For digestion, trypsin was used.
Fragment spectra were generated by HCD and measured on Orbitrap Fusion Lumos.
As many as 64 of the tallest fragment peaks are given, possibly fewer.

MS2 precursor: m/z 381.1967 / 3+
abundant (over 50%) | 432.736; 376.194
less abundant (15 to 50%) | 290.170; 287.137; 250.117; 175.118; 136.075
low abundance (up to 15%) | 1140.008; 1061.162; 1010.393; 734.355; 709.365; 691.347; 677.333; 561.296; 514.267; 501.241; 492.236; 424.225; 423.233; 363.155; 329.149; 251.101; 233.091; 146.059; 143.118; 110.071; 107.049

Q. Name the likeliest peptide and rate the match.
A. NYLGDRFTR
Confidence in the match: 0.99
Close rivals: -

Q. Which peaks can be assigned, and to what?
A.
136.075	immonium Y
175.118	y1
250.117	a2
290.170	y4 2+
376.194	y6 2+
423.233	y3
424.225	y7-NH3 2+
432.736	y7 2+
514.267	y8 2+
677.333	y5-NH3
734.355	y6-NH3

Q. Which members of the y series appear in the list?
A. y1, y3, y4, y6, y7 and y8.

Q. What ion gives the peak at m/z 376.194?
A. The signal at m/z 376.194 is annotated y6 2+: the last 6 residues (GDRFTR), charge 2+.

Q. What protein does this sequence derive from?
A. KsdD-like steroid dehydrogenase MSMEG_5835 (MSMEG_5835, A0R4H4), residues 445 to 453.

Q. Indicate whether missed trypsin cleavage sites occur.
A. Yes, 1: after R6.